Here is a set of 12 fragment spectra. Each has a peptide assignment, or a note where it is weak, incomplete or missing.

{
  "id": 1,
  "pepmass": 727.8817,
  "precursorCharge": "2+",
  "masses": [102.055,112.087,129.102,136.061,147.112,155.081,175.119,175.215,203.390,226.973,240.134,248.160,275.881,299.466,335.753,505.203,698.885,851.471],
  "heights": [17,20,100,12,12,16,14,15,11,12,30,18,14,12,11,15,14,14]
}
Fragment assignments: no assignments
Proposed sequence: unassigned

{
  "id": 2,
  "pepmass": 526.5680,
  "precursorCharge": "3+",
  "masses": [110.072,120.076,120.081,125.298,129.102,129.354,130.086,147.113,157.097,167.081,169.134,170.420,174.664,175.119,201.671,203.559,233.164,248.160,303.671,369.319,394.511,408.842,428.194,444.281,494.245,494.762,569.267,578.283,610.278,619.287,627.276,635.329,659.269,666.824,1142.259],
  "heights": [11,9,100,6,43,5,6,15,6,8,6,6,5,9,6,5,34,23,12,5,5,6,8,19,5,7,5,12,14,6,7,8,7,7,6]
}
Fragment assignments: no assignments
Proposed sequence: no peptide assigned

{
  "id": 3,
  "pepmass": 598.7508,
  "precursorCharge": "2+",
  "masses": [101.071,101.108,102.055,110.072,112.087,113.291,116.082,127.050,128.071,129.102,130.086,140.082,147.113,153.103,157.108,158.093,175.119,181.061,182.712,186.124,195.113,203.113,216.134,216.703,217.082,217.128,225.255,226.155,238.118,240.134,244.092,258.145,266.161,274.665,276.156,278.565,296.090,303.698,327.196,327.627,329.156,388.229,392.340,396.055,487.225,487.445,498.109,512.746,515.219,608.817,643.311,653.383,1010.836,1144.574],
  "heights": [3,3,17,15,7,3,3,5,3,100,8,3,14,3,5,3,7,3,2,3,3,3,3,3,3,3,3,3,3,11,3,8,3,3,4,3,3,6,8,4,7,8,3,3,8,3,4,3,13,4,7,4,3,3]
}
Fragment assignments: no assignments
Proposed sequence: unidentified

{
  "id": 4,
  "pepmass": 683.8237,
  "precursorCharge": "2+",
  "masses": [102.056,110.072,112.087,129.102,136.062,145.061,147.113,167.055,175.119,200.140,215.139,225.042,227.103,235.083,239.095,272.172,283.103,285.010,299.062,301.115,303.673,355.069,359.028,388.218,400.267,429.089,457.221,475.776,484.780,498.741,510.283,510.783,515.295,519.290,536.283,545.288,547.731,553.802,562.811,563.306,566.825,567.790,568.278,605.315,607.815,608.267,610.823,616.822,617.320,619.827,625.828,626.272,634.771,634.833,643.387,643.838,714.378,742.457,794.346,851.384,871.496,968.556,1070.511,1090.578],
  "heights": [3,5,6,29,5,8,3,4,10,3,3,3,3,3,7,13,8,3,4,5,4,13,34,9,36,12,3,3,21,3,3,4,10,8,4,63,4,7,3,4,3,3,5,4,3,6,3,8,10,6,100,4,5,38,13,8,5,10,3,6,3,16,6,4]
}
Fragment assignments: 175.119 y1 | 272.172 y2 | 400.267 y3 | 515.295 y4 | 643.387 y5 | 742.457 y6 | 871.496 y7 | 968.556 y8 | 484.780 y8(2+) | 568.278 y9(2+) | 145.061 b2 | 475.776 y8-H2O(2+) | 519.290 y9-H3PO4(2+) | 562.811 y10-H3PO4(2+) | 301.115 b4-H3PO4 | 634.833 precursor-H3PO4(2+) | 102.056 E immonium | 112.087 R-NH3 immonium | 563.306 y10-H3PO4(2+) isotope
Proposed sequence: SGSS[Phospho]PEVKDKPR (99%)
Calculated mass: 1365.6290 Da

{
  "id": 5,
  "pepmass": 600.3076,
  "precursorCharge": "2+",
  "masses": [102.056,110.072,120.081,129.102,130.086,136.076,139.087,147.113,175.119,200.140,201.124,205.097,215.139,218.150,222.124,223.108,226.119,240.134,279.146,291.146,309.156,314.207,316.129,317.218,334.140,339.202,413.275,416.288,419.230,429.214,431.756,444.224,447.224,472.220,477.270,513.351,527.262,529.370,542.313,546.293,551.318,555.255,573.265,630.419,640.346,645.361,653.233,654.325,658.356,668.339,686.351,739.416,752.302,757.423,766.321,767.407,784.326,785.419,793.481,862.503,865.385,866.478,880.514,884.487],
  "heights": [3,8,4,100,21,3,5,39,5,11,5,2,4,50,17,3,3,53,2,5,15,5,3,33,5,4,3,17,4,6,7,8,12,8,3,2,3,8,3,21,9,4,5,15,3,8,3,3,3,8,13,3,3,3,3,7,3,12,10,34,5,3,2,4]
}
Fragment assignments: no assignments
Proposed sequence: unidentified

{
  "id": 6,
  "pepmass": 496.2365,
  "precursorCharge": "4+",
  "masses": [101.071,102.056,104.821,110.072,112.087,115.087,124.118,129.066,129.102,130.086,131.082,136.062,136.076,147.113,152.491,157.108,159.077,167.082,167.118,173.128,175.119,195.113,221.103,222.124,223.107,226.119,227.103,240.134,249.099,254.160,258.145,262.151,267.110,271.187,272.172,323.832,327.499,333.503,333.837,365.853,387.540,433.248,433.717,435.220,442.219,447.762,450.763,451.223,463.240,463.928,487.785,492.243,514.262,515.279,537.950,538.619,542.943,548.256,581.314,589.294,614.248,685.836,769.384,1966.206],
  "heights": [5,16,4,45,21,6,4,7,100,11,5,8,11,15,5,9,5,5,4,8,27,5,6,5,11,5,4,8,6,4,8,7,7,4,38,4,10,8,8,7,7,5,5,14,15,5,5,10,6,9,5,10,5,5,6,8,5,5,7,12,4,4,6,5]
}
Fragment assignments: no assignments
Proposed sequence: none found

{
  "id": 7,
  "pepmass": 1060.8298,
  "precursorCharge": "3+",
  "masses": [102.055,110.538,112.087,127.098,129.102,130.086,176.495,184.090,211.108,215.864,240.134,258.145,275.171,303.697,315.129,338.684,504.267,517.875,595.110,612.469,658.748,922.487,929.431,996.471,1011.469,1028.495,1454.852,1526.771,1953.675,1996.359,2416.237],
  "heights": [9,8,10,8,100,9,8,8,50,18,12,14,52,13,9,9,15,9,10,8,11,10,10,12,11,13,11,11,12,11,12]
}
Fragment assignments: no assignments
Proposed sequence: unidentified

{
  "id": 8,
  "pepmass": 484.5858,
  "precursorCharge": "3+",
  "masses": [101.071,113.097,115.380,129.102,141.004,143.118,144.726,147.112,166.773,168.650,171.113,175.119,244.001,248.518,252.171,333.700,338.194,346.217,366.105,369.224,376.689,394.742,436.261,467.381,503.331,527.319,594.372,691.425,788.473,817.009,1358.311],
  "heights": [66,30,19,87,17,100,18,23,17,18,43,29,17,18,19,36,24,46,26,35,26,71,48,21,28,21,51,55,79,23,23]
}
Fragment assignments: no assignments
Proposed sequence: unknown

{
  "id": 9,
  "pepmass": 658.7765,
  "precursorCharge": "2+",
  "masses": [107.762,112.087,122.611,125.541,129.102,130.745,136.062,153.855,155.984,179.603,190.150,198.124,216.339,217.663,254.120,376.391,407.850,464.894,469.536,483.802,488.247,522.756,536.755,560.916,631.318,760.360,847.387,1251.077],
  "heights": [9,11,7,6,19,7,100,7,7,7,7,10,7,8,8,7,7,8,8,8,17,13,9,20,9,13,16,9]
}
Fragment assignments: no assignments
Proposed sequence: none found

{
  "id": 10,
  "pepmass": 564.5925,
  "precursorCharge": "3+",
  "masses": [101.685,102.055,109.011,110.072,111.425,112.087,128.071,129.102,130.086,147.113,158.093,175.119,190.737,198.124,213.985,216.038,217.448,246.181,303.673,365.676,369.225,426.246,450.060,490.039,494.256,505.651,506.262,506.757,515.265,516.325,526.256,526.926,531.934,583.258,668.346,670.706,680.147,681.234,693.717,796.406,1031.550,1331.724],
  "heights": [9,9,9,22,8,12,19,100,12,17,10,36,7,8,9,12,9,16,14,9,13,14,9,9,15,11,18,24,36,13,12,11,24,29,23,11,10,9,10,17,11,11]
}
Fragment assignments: no assignments
Proposed sequence: no reliable match

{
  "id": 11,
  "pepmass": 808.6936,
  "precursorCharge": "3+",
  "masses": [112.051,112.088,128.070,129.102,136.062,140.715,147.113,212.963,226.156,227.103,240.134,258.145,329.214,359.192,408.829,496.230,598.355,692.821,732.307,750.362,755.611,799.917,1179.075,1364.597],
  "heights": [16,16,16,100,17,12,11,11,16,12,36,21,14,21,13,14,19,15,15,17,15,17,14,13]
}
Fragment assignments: no assignments
Proposed sequence: no reliable match

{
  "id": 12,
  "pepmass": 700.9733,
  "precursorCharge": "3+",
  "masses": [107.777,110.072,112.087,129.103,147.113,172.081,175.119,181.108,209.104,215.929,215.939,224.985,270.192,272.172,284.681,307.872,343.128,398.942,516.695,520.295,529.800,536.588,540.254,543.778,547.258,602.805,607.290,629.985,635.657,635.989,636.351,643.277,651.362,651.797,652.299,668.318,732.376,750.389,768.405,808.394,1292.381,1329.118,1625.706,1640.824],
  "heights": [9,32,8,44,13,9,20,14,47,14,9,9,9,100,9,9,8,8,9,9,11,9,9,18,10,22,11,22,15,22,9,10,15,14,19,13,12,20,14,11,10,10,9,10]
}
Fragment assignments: no assignments
Proposed sequence: unidentified

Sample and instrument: Sample from Homo sapiens. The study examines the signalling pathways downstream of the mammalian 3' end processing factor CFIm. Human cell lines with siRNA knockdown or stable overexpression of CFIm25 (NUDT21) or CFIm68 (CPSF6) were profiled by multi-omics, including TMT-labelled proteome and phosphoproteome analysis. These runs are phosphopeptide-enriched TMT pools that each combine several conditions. Acquisition instrument: Q Exactive HF.